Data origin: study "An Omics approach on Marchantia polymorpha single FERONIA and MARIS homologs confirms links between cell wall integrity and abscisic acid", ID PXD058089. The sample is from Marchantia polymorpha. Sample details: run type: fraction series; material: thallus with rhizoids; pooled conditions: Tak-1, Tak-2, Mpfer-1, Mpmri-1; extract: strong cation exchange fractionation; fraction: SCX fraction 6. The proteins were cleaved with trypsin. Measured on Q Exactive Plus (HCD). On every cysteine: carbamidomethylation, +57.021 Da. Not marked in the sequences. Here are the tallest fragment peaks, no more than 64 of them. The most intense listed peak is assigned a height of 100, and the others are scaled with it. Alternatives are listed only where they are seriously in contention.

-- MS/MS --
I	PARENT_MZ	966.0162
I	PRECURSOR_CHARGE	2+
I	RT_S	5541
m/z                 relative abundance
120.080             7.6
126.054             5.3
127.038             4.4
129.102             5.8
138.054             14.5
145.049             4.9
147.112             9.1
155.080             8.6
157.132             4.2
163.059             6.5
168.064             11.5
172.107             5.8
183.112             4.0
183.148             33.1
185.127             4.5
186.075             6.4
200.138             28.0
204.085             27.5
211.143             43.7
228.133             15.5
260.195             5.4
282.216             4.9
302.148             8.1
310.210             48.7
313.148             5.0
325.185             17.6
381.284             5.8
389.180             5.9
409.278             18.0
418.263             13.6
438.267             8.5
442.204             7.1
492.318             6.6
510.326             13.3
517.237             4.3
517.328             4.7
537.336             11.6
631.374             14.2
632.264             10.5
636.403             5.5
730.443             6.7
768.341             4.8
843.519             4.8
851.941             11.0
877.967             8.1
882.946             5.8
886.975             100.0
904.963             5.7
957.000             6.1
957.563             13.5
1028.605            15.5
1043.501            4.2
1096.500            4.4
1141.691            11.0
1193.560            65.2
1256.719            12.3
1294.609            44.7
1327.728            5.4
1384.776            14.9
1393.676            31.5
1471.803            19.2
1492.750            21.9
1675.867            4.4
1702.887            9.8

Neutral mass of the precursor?
The value is 1930.018 Da, the product of (m/z − 1.00728) and 2.

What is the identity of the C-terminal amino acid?
Lysine (K).

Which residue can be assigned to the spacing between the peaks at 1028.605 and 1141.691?
Observed difference: 113.086. Matching residue: leucine or isoleucine (L/I). Residue mass: 113.084.

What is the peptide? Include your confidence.
GTPGFSGADLANLVNVSALK (0.99)

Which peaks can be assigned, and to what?
* 886.98 = y18 2+
* 1471.80 = y15
* 228.13 = a3
* 1028.61 = y10
* 1384.78 = y14
* 631.37 = y6
* 418.26 = y4
* 957.56 = y9
* 1256.72 = y12
* 1141.69 = y11
* 147.11 = y1
* 302.15 = int. PGF
* 877.97 = y18-H2O 2+
* 120.08 = immonium F
* 442.20 = b5-H2O
* 730.44 = y7
* 957.00 = precursor-H2O 2+
* 389.18 = int. PGFS
* 129.10 = y1-H2O
* 260.20 = y2
* 313.15 = b4
* 843.52 = y8
* 517.33 = y5
* 517.24 = int. PGFSGA

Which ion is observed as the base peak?
The ion observed at m/z 886.975 is y18 2+. It represents the last 18 residues (PGFSGADLANLVNVSALK), charge 2+.

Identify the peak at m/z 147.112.
The annotation at m/z 147.112 is y1, which stands for the last residue (K), charge 1+.

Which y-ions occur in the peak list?
y1, y2, y4, y5, y6, y7, y8, y9, y10, y11, y12, y14, y15 and y18.